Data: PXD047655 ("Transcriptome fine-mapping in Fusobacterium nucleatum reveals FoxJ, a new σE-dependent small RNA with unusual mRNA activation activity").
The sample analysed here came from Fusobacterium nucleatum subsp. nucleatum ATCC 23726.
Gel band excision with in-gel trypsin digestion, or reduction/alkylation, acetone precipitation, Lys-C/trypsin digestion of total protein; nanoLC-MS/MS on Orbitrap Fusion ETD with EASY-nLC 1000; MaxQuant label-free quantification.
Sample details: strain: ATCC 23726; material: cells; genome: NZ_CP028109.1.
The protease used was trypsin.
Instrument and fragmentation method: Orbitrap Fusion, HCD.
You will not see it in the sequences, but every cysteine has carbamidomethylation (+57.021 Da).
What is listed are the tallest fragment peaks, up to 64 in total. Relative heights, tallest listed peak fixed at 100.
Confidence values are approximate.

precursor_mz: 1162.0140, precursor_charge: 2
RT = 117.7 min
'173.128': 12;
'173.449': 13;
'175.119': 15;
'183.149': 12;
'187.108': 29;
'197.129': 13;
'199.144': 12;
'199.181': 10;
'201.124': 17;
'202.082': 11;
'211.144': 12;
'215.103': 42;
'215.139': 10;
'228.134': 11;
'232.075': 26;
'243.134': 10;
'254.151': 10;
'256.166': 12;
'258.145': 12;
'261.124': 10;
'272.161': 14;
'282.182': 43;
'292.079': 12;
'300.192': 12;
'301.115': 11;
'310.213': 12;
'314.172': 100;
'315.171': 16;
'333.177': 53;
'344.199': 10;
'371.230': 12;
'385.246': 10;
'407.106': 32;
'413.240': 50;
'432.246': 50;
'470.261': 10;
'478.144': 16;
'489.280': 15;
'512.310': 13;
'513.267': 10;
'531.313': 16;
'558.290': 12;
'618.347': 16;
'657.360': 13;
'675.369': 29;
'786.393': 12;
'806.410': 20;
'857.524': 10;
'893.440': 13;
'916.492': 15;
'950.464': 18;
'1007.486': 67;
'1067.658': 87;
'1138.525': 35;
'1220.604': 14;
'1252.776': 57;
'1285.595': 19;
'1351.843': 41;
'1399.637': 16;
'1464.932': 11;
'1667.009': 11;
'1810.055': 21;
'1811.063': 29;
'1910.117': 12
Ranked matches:
  VSIACMDFNFMGGSMGSVVGEK	99%
Mods: only the fixed ones | Elemental formula: C98H155N25O32S4 | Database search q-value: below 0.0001 | Species: Fusobacterium nucleatum | Observed mass: 2322.013 Da | Order not shown by the fragments: V1-S2, C5-F8, G20-K22
Ions assigned: 187.108 b2, 202.082 internal GGS, 254.151 internal SIA-H2O, 256.166 internal VVG, 258.145 y2-H2O, 272.161 internal SIA, 282.182 b3-H2O, 300.192 b3, 333.177 y3, 371.230 b4, 407.106 internal CMD, 432.246 y4, 478.144 internal ACMD, 531.313 y5, 618.347 y6, 657.360 y7-H2O, 675.369 y7, 806.410 y8, 893.440 y9, 950.464 y10, 1007.486 y11, 1138.525 y12, 1285.595 y13, 1399.637 y14